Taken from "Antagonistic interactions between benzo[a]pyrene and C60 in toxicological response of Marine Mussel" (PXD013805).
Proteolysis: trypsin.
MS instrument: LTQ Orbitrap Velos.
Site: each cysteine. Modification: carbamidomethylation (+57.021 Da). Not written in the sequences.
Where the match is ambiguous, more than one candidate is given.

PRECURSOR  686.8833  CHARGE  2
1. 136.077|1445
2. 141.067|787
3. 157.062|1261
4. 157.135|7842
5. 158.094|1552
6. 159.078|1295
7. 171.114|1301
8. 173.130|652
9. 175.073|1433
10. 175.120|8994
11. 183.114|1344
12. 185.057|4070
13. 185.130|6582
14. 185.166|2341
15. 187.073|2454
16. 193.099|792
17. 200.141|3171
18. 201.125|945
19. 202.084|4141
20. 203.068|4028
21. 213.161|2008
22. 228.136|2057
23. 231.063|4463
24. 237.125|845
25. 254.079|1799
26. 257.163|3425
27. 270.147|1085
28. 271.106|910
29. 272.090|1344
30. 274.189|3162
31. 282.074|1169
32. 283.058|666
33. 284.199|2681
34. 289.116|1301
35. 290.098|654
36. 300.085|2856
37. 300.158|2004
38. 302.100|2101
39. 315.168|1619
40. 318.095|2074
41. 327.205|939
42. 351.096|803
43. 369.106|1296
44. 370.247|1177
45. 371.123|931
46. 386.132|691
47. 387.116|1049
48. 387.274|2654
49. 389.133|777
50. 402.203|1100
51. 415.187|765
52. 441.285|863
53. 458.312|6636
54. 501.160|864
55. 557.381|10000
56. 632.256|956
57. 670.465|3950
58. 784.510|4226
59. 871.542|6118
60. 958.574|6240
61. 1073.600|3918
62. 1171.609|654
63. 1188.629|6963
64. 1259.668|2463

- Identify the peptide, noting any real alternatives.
  - LADDSSNIVALVR, almost certain, 99%

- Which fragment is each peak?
  m/z 157.062: SS-H2O internal
m/z 157.135: a2
m/z 158.094: y1-NH3
m/z 159.078: AD-CO internal
m/z 171.114: VA internal
m/z 175.073: SS internal
m/z 175.120: y1
m/z 185.057: DS-H2O internal
m/z 185.130: b2
m/z 185.166: IV-CO internal
m/z 187.073: AD internal
m/z 200.141: NI-CO internal
m/z 202.084: SN internal
m/z 203.068: DS internal
m/z 213.161: IV internal
m/z 228.136: NI internal
m/z 231.063: DD internal
m/z 257.163: y2-NH3
m/z 271.106: SSN-H2O internal
m/z 272.090: DSS-H2O internal
m/z 274.189: y2
m/z 284.199: IVA internal
m/z 289.116: SSN internal
m/z 290.098: DSS internal
m/z 300.085: DDS-H2O internal
m/z 300.158: b3
m/z 302.100: ADD internal
m/z 315.168: SNI internal
m/z 318.095: DDS internal
m/z 327.205: NIV internal
m/z 370.247: y3-NH3
m/z 387.274: y3
m/z 389.133: ADDS internal
m/z 402.203: SSNI internal
m/z 415.187: b4
m/z 441.285: y4-NH3
m/z 458.312: y4
m/z 557.381: y5
m/z 670.465: y6
m/z 784.510: y7
m/z 871.542: y8
m/z 958.574: y9
m/z 1073.600: y10
m/z 1171.609: y11-NH3
m/z 1188.629: y11
m/z 1259.668: y12

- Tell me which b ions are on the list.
  b2, b3 and b4.